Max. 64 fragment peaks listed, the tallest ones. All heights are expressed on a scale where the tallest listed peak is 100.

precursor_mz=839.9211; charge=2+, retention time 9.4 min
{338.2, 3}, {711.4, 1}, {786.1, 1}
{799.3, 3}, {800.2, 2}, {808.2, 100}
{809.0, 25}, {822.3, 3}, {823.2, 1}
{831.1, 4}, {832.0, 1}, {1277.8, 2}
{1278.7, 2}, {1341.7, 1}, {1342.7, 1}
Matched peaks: y2 338.2, b6 711.4, b7 808.2, b12 1341.7, parent-H2O++ 831.1, b12 iso1 1342.7
Best candidate: GQLQQRPVTM[+15.9949]GEYR
Reliability: 60%
Measured neutral mass: 1677.828 Da

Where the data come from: The sample was taken from Trypanosoma brucei brucei TREU927. Sample details: strain: TREU927; material: affinity-purified mitoribosomal small subunit assembly intermediate. Digestion of the proteins employed trypsin. Mass spectrometer: LTQ Orbitrap Elite. Fragment tolerance: 0.5 m/z.